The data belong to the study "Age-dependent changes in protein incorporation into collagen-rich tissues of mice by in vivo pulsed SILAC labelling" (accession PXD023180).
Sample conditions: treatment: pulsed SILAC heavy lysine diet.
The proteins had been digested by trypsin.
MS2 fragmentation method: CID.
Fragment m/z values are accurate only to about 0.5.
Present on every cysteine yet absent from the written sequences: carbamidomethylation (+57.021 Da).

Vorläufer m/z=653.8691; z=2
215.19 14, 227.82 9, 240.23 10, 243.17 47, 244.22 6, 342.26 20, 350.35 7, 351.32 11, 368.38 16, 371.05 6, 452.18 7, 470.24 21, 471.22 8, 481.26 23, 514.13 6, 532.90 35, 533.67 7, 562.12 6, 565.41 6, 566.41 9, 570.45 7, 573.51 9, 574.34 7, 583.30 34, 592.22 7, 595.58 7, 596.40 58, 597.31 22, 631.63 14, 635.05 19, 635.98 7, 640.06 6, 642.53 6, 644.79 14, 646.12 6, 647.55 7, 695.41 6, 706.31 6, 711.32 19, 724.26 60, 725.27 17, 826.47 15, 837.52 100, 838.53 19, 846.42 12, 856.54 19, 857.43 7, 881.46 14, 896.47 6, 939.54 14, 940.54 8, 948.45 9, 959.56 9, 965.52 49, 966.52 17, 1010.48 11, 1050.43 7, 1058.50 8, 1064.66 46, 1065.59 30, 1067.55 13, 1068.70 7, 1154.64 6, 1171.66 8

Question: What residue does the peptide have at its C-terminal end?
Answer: K, lysine.

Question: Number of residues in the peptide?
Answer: Residue count: 11.

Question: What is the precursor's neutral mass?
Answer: Neutral mass = 2 × (m/z − 1.00728) = 1305.724 Da.

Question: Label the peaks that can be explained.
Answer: 240.23 y2, 368.38 y3, 481.26 y4, 596.40 y5, 724.26 y6, 837.52 y7, 965.52 y8, 1064.66 y9, 532.90 y9^2, 243.17 b2, 342.26 b3, 470.24 b4, 583.30 b5, 711.32 b6, 826.47 b7, 939.54 b8, 1067.55 b9, 1154.64 b10, 350.35 y3-18, 351.32 y3-17, 948.45 y8-17, 452.18 b4-18, 565.41 b5-18, 566.41 b5-17, 215.19 a2, 644.79 prec-18^2, 471.22 b4 isotope, 597.31 y5 isotope, 725.27 y6 isotope, 838.53 y7 isotope, 940.54 b8 isotope, 966.52 y8 isotope, 1065.59 y9 isotope, 1068.70 b9 isotope

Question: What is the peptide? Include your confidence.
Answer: LEVQLQDLQSK[Label:13C(6)] [0.99]

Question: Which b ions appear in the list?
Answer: b2, b3, b4, b5, b6, b7, b8, b9 and b10.